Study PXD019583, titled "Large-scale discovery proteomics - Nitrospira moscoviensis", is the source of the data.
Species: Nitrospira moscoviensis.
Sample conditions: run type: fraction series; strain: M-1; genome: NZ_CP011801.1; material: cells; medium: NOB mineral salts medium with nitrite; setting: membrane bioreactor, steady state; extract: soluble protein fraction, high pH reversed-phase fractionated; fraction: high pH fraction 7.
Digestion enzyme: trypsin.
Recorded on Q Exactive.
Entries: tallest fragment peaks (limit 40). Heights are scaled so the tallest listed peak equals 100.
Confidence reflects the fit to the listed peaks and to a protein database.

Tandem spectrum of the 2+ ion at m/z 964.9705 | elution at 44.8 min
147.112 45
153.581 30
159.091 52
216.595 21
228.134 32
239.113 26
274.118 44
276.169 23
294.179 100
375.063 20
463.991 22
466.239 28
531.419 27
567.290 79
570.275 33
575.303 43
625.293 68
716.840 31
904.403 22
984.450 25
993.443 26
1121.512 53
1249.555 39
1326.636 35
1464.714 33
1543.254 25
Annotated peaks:
y_1+: 147.11
imm. W: 159.09
b_2+: 228.13
int TH: 239.11
int SW: 274.12
y_2-H2O+: 276.17
y_2+: 294.18
b_4+: 466.24
y_4+: 567.29
b_11++: 625.29
b_13-NH3++: 716.84
b_8-H2O+: 904.40
b_9+: 993.44
b_10+: 1121.51
b_11+: 1249.56
y_11+: 1326.64
Likeliest peptide: VQTHHSMTAQQISWFK (0.99)
Molecular formula: C86H129N25O24S; Monoisotopic mass: 1927.9363 Da; Error: -5.1 ppm; Share of listed intensity explained: 72%; Backbone bonds with an ion: 9 of 15; Source protein: Aconitate hydratase A (acnA, A0A0K2G845); Location: 724-739